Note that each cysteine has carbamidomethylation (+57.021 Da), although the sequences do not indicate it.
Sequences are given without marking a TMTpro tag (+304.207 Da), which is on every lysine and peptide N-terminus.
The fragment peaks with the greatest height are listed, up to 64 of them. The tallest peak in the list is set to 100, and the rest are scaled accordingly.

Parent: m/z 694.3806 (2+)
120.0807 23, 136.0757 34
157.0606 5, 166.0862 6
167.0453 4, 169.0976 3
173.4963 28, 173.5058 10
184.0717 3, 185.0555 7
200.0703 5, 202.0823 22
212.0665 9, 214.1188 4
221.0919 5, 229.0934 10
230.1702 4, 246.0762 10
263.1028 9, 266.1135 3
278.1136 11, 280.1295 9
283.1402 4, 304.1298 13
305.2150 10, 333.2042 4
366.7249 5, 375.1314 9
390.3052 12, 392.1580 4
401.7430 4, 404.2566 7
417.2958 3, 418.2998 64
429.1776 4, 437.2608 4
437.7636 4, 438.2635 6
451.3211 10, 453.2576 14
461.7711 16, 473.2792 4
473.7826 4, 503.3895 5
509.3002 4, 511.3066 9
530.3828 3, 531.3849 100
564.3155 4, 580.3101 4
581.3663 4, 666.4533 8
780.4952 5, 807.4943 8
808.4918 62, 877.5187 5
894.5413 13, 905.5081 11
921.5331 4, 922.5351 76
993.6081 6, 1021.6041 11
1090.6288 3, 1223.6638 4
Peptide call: LLYNNVSNF [0.99]
Modifications: only the fixed ones
Molecular formula: C58[13C]7H99N13[15N]2O18
Calculated mass: 1386.7468 Da
Precursor mass error: -0.1 ppm
Explained intensity: 67%
Cleavages seen: 7 of 8
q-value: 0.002
Precursor neutral mass: 1386.747 Da
Labelled peaks:
ion	m/z
immonium F	120.0807
immonium Y	136.0757
y1	166.0862
internal SN-18	184.0717
internal SN	202.0823
internal NV	214.1188
internal NN	229.0934
y2-17	263.1028
internal YN	278.1136
y2	280.1295
intact tag	305.2150
a1	390.3052
internal YNN	392.1580
b1	418.2998
a2	503.3895
b2	531.3849
a3	666.4533
a4	780.4952
b4	808.4918
a5	894.5413
b5-17	905.5081
b5	922.5351
a6	993.6081
b6	1021.6041
b7-18	1090.6288

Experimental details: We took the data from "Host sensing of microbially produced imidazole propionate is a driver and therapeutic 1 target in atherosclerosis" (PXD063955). Sample organism: Mus musculus. Proteins were digested with trypsin. Mass spectrometer: Orbitrap Fusion. Fragmentation method: HCD.